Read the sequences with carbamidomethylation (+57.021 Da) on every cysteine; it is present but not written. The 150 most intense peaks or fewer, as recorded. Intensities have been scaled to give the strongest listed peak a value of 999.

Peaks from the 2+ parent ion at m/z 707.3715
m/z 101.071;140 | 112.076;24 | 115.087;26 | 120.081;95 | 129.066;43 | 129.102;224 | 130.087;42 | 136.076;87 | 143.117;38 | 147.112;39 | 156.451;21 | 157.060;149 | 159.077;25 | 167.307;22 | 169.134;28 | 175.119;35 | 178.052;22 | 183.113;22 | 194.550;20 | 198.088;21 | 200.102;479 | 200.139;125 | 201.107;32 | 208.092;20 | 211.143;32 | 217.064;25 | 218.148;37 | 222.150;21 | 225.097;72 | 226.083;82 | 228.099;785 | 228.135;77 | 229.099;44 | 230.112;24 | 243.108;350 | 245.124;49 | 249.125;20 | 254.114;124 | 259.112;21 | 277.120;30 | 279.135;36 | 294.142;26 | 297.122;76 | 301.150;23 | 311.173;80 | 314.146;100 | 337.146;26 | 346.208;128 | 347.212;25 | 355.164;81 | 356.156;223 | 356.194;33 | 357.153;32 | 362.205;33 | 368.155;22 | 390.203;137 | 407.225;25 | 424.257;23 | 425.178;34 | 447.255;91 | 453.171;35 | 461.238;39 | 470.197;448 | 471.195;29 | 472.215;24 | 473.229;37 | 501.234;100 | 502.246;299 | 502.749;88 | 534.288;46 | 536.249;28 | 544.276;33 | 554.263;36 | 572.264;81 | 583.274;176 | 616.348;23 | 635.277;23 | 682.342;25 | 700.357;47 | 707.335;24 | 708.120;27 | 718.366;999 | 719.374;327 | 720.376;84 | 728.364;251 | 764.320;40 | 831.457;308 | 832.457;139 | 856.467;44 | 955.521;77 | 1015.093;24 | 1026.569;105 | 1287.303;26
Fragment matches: imm Q (101.071); a2 (129.066); y1-H2O (129.102); y1-NH3 (130.087); y1 (147.112); b2 (157.060); internal TG (159.077); a3 (200.102); y2-H2O (200.139); a3 isotope (201.107); internal IP (211.143); y2 (218.148); b3 (228.099); internal NI (228.135); internal TGA (230.112); internal QN (243.108); internal TGAA (301.150); internal AQN (314.146); y4 (346.208); y4 isotope (347.212); b4 (356.156); internal QNI (356.194); y9-H2O²⁺ (407.225); y5 (447.255); b5-NH3 (453.171); b5 (470.197); y6 (534.288); b6 (583.274); y8-H2O (700.357); y8 (718.366); y8 isotope (719.374); y8 2nd isotope (720.376); y9 (831.457); y9 isotope (832.457)
First choice: [+27.9949]-GAAQNIIPSSTGAAK [0.90]
Mods: formylation on the N-terminus
Formula: C59H100N18O22
Mass error: +1.8 ppm
Matched intensity: 66%
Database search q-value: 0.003
Source protein: Glyceraldehyde-3-phosphate dehydrogenase, cytosolic (P10097)
Precursor neutral mass: 1412.728 Da

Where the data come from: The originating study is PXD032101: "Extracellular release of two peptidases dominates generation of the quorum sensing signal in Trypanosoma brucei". Sample: Trypanosoma brucei. Conditions of this sample: material: culture supernatant (released proteins); medium: Creek's Minimal Medium without serum; time: stumpy form; extract: acetone-precipitated protein, in-gel trypsin digest. Digestion: trypsin. Instrument: Q Exactive.